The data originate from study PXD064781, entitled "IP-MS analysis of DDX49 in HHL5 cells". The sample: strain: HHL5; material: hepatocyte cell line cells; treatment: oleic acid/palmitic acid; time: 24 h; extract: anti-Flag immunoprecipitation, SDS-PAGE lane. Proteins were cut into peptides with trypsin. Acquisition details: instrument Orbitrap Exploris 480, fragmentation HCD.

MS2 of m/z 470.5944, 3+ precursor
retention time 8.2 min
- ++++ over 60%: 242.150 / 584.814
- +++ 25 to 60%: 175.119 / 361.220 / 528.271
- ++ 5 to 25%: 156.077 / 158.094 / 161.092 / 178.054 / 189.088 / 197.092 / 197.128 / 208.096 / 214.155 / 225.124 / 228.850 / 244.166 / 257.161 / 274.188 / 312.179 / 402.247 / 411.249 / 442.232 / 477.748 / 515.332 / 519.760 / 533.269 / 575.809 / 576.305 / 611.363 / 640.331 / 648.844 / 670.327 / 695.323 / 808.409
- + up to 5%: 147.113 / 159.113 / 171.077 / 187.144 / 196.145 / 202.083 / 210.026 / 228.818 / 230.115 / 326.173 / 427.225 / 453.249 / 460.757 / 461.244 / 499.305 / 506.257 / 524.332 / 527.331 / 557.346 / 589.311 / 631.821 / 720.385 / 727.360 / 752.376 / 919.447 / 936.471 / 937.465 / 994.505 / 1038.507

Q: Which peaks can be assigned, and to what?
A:
mz,ion
175.119,y1+
274.188,y2+
361.220,y3+
533.269,y5+
670.327,y6+
442.232,y8++
477.748,y9++
528.271,y10++
584.814,y11++
648.844,y12++
242.150,b2+
158.094,y1-NH3+
257.161,y2-NH3+
230.115,y4-NH3++
936.471,y9-H2O+
937.465,y9-NH3+
1038.507,y10-NH3+
519.760,y10-NH3++
575.809,y11-H2O++
576.305,y11-NH3++
640.331,y12-NH3++
225.124,b2-NH3+
214.155,a2+

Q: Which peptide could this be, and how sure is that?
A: LQITAGRHGDSVR [0.99]

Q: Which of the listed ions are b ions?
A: b2.

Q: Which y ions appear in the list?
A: y1, y2, y3, y5, y6, y8, y9, y10, y11 and y12.